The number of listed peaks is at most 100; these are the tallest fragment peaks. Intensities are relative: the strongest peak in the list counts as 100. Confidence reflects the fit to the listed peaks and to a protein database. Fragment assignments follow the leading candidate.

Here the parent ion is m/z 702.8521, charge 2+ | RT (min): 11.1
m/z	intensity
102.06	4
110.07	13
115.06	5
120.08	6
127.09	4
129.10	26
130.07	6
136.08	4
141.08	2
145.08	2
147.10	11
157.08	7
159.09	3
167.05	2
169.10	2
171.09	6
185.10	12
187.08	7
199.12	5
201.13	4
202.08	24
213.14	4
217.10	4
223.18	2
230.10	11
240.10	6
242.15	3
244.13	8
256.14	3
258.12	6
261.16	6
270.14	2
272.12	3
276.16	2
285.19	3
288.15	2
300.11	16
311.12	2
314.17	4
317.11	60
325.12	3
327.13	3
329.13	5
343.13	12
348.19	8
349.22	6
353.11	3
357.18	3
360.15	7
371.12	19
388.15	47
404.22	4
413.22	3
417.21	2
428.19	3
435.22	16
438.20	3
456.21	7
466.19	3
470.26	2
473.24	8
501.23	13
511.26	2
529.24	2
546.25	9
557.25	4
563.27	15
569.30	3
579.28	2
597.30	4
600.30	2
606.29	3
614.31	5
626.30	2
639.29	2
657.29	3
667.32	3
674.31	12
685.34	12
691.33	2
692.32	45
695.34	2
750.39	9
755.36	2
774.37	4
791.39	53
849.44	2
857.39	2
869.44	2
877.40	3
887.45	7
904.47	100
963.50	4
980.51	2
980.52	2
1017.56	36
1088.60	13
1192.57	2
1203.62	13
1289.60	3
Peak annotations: y2 (261.16); y3 (348.19); y4 (435.22); y5 (563.27); y6 (692.32); y7 (791.39); y8 (904.47); y9 (1017.56); y10 (1088.60); y11 (1203.62); b2 (202.08); b3 (317.11); b4 (388.15); b5 (501.23); b6 (614.31); y2-NH3 (244.13); y4-H2O (417.21); y5-NH3 (546.25); y6-H2O (674.31); y7-NH3 (774.37); y8-NH3 (887.45); b4-NH3 (371.12); a4 (360.15); a5 (473.24); int. LVEQ (470.26); imm. E (102.06)
Likeliest peptide: SNDAILVEQSSNK
Reliability: 0.99
Modified residues: none
Formula: C57H97N17O24
Intensity explained: 61%
Residues whose order the peaks leave open: S1-N2, N12-K13

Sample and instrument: Enzymatic digestion was performed using trypsin.